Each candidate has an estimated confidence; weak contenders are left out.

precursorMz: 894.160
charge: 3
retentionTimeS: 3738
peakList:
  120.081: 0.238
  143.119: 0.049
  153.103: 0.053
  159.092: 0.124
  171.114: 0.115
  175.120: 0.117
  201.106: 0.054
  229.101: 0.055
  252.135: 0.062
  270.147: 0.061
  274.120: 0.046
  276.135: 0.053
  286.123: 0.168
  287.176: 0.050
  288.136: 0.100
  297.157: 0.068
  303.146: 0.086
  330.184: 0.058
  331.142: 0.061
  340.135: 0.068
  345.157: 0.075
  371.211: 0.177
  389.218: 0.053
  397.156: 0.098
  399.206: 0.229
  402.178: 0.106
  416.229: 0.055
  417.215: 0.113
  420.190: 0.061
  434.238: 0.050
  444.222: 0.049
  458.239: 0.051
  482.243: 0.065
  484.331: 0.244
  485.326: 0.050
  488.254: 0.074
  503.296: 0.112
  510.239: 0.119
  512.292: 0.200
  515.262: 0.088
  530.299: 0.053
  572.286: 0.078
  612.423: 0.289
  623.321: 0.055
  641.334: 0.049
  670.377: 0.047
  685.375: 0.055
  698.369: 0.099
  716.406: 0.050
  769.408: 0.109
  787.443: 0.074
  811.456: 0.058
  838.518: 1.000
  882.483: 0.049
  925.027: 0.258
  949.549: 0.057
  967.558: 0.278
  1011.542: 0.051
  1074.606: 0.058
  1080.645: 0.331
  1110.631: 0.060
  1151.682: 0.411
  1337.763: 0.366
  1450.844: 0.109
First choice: LGGSFAGLEPMGLLWALEPEKPLVR (0.99)
Molecular formula: C125H198N30O33S | Share of listed intensity explained: 71% | Precursor neutral mass: 2679.458 Da
Ions assigned: {"838.52": "y7+", "1151.68": "y10+", "1337.76": "y11+", "1080.65": "y9+", "612.42": "y5+", "967.56": "y8+", "925.03": "y16++", "484.33": "y4+", "120.08": "F immonium", "399.21": "internal-PMGL", "512.29": "internal-PMGLL", "371.21": "internal-LWA", "286.12": "internal-PMG", "159.09": "W immonium", "175.12": "y1+", "171.11": "b2+", "1450.84": "y12+", "698.37": "internal-PMGLLW", "515.26": "b6-H2O+", "572.29": "b7-H2O+", "297.16": "b4-H2O+", "1074.61": "y19++", "949.55": "y8-H2O+", "685.38": "b8-H2O+", "229.10": "internal-PM", "201.11": "internal-PM-CO", "153.10": "b2-H2O+", "276.14": "internal-FAG", "389.22": "internal-FAGL", "444.22": "b5-H2O+", "143.12": "a2+"}

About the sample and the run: The sample analysed here came from Homo sapiens. MS/MS fragmentation: HCD.